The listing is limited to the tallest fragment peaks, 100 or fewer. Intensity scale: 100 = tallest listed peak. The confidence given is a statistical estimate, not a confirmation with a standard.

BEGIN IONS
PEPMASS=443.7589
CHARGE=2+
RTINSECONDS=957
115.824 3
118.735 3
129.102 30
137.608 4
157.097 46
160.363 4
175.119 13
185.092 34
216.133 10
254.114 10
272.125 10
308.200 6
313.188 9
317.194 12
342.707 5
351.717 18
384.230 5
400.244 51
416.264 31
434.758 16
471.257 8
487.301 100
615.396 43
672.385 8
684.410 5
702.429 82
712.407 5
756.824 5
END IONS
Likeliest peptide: SPSKAVAAR
Conf.: confident
Lower-ranked matches: none
Formula: C37H67N13O12
Precursor mass error: +0.0 ppm
Bond coverage: 7 of 8
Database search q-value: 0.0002
Taxon: Homo sapiens
Assigned peaks: {"y5": 487.301, "y7": 702.429, "y8(2+)": 400.244, "a2": 157.097, "y6": 615.396, "b2": 185.092, "y4": 416.264, "y7(2+)": 351.717, "precursor-H2O(2+)": 434.758, "y1": 175.119, "y3": 317.194, "b3": 272.125, "internal-SK": 216.133, "b3-H2O": 254.114, "internal-PSK": 313.188, "b5": 471.257, "y6(2+)": 308.200, "a8": 684.410, "b8": 712.407}

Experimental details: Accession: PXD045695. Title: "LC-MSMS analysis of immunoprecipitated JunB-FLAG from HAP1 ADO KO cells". Sample species: Homo sapiens. Recorded for this sample: strain: HAP1; material: cells; genotype: ADO knockout, transfected with JUNB-FLAG plasmid; health: chronic myelogenous leukemia derived cell line; treatment: non-targeting control siRNA; dose: 25 nM siRNA; medium: IMDM; extract: JUNB-FLAG immunoprecipitation (Flag-Trap), Arg-C digest. Acquisition: HCD on Orbitrap Eclipse.